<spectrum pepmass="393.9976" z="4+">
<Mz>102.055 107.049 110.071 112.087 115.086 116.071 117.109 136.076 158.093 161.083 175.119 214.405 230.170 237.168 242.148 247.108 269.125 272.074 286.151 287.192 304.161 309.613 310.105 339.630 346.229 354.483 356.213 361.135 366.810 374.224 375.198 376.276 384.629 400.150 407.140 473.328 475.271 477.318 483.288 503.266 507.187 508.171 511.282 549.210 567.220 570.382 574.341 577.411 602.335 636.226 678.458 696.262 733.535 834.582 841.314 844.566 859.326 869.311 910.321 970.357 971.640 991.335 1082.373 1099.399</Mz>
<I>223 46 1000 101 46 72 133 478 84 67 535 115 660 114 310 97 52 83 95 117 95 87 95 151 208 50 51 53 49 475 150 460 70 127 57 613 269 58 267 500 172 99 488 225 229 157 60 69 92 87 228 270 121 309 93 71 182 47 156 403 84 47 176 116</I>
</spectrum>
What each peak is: immonium E 102.055, immonium H 110.071, intact tag 230.170, b(1) 287.192, a(2) 346.229, b(2)-H2O 356.213, b(2) 374.224, y(1) 376.276, a(3) 475.271, y(4)-H2O²⁺ 477.318, b(3) 503.266, a(4) 574.341, b(4) 602.335, y(2) 733.535, y(3) 834.582, y(4) 971.640
Proposed peptide: [TMT6plex]-GSEVHTK[TMT6plex]K[TMT6plex] (0.99)
Modified residues: a TMT 6/10/11-plex tag on the N-terminus, a TMT 6/10/11-plex tag on K7 and a TMT 6/10/11-plex tag on K8 | Molecular formula: C61[13C]12H124N15[15N]3O19 | Theoretical neutral mass: 1571.9604 Da | Error: +0.6 ppm | Intensity explained: 38% | Organism: Homo sapiens | Observed mass: 1571.961 Da | Order taken from the database: none

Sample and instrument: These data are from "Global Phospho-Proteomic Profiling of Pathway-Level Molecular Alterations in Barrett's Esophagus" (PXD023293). Organism(s): Homo sapiens. Sample conditions: material: esophageal biopsy; multiplexed: Barrett's esophagus, paired adjacent normal and non-Barrett's control biopsies. Digest: trypsin. Instrument used: Q Exactive HF-X. Where isotope peaks gave a fragment's charge, it was converted to its singly charged m/z.